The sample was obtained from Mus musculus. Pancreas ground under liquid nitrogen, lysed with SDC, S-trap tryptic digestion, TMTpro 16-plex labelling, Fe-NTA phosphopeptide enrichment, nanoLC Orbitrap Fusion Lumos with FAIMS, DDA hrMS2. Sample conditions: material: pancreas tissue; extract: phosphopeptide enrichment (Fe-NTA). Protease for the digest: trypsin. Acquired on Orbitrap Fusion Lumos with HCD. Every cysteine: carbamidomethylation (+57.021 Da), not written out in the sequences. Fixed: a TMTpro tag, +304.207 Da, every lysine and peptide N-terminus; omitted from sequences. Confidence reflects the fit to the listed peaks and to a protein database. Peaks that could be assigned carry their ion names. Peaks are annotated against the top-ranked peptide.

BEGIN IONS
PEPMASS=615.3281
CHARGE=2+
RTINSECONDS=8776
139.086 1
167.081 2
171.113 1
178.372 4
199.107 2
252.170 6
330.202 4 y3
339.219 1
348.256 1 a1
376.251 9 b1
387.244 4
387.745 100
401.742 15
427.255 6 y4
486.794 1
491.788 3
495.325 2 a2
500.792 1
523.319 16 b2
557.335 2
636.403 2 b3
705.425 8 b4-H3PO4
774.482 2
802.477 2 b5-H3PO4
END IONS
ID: AFLS[Phospho]PPTL [very high]
Chemical formula: C49[13C]7H90N9[15N]2O17P
Monoisotopic mass: 1228.6429 Da
Precursor error: -1.0 ppm
Intensity explained: 26%
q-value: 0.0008
Protein: Melanoma inhibitory activity protein 2 (Mia2, Q91ZV0)
Protein positions: 1128-1135
Organism: Mus musculus
Observed mass: 1228.642 Da